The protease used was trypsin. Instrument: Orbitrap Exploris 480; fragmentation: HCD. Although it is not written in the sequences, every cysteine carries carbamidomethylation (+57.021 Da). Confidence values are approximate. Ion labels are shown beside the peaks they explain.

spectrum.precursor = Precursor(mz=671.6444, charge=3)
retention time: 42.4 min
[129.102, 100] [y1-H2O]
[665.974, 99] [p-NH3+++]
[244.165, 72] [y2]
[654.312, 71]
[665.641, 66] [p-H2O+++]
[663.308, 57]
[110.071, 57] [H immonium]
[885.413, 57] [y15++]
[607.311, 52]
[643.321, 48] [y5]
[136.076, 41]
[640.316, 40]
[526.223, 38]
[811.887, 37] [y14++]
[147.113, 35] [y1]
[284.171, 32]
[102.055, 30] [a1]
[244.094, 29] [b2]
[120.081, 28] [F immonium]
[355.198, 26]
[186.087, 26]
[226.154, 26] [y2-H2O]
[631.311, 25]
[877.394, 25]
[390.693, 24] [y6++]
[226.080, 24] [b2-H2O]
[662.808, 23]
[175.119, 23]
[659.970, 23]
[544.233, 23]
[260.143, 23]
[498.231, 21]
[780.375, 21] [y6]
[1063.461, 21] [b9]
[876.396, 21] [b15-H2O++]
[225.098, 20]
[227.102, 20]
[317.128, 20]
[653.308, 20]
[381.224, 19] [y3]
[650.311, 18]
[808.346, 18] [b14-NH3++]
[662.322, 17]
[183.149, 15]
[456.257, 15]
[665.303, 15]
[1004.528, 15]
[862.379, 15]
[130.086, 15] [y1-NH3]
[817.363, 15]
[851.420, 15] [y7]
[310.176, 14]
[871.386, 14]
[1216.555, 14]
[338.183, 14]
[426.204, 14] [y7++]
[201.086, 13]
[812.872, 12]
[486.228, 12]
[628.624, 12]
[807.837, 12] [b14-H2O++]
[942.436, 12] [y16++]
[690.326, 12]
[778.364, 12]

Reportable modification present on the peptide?
The answer is no.

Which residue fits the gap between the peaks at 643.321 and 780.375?
Gap: 137.054 | Match: histidine (H) | Residue mass: 137.059

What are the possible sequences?
- ENFNEDRTGVAHFDHPK: 99%

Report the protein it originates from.
Uncharacterized protein (DWW10_17325, A0A412Y091, Bacteroides intestinalis), residues 138 to 154 (shared; other genes: 1).